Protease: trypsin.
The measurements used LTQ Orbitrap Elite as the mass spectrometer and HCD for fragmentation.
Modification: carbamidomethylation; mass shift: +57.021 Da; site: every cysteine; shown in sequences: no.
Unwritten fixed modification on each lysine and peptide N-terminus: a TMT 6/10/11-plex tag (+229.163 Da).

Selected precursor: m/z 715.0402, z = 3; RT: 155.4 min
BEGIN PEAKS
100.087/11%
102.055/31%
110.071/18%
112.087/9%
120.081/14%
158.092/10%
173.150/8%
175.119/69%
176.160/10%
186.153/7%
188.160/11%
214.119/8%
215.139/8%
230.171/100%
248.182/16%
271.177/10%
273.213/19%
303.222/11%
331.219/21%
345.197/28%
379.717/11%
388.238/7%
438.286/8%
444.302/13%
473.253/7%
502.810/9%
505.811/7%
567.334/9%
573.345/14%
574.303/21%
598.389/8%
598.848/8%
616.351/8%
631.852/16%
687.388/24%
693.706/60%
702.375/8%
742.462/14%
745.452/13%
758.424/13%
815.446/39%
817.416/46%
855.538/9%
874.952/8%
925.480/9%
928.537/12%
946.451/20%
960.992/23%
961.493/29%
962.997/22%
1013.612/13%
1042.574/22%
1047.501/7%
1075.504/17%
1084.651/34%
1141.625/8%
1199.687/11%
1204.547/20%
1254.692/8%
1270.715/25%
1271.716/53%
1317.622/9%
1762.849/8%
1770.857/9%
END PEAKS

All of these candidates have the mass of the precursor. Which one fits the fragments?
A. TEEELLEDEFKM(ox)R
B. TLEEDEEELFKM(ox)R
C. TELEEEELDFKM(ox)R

B

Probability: 0.99
Annotation:
102.055 immonium E
112.087 immonium R-NH3
120.081 immonium F
158.092 y1-NH3
175.119 y1
230.171 intact tag
303.222 a1
331.219 b1
444.302 b2
573.345 b3
693.706 precursor-CH4SO 3+
817.416 b5
946.451 b6
1047.501 a7
1075.504 b7
1204.547 b8
1317.622 b9